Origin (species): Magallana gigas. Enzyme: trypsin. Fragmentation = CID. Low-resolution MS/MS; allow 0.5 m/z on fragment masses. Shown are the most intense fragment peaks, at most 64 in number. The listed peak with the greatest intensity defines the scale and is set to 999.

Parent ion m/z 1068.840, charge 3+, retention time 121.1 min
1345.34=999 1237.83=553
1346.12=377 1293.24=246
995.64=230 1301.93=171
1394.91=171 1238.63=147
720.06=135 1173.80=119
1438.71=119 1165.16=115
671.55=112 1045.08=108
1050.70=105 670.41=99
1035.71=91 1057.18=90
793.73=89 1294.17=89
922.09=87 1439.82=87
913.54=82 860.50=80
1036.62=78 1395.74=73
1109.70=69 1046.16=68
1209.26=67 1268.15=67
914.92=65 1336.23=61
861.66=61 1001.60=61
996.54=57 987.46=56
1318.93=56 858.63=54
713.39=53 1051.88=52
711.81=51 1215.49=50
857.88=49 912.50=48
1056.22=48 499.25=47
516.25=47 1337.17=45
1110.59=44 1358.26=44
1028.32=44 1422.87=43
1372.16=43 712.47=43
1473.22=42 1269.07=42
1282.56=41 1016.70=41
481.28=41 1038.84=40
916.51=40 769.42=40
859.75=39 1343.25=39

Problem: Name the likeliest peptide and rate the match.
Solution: TGSGNVSQGAQEVFQEFPHEYIEPESLPK
Match confidence: very high, 99%

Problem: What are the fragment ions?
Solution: 499.25 b6-NH3+, 516.25 b6+, 670.41 y6+, 671.55 y11++, 713.39 b8-H2O+, 720.06 y12++, 793.73 y13++, 857.88 y14++, 912.50 y8+, 922.09 y15++, 987.46 b11+, 995.64 y16++, 1045.08 y17++, 1109.70 y18++, 1173.80 y19++, 1209.26 y20++, 1215.49 b13+, 1237.83 y21++, 1268.15 b23++, 1301.93 y22++, 1345.34 y23++, 1394.91 y24++, 1438.71 y12+, 1439.82 y12+ isotope

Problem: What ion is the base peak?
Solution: Peak m/z 1345.34 -> y23++: the last 23 residues (SQGAQEVFQEFPHEYIEPESLPK), charge 2+.